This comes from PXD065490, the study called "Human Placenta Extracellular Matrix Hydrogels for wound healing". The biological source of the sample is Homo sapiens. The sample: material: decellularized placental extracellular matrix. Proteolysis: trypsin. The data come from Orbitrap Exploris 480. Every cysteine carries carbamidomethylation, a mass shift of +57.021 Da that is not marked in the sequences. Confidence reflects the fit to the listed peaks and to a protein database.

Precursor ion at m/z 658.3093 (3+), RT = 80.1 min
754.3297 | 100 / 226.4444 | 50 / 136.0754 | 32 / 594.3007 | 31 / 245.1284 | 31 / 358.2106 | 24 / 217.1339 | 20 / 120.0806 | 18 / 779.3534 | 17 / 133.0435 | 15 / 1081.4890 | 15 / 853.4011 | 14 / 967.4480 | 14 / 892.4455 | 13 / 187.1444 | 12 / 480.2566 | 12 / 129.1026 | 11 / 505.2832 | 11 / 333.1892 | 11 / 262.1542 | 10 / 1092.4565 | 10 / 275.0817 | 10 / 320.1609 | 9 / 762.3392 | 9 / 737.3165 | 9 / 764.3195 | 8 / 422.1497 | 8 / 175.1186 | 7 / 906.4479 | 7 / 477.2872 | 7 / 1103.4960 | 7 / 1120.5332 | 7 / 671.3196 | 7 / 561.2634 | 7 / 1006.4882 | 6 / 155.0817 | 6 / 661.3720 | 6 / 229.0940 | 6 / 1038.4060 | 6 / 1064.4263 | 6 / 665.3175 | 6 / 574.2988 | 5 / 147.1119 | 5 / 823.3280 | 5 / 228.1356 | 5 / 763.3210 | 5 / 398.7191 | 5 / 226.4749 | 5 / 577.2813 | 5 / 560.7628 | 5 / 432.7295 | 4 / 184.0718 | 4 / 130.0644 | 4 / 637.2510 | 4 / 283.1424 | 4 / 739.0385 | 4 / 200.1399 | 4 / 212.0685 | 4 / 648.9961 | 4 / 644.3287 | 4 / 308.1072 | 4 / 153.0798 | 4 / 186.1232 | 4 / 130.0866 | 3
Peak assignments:
- 120.08: Imm-F
- 133.04: Imm-C(cam)
- 175.12: y1
- 200.14: int. NI-CO
- 217.13: a2
- 228.14: int. NI
- 229.09: int. NN
- 245.13: b2
- 262.15: y2
- 275.08: int. CN
- 308.11: int. FC
- 333.19: y3
- 358.21: b3
- 422.15: int. FCN
- 477.29: a4
- 480.26: y4
- 505.28: b4
- 577.28: y5-NH3
- 594.30: y5
- 665.32: b5
- 737.32: y6-NH3
- 754.33: y6
- 762.34: b6-NH3
- 779.35: b6
- 853.40: y7
- 892.45: b7
- 967.45: y8
- 1006.49: b8
- 1081.49: y9
- 1103.50: b9-NH3
- 1120.53: b9
Candidate peptides:
* PFLFCNINNVCNFASR - 99%
Mods: only the fixed ones; Chemical formula: C87H129N25O24S2; Calculated mass: 1971.9084 Da; Precursor mass error: -1.2 ppm; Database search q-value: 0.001; Protein: Collagen alpha-1(IV) chain (COL4A1, P02462); Residues: 1501-1516; Peptide ends: one end was not made by the enzyme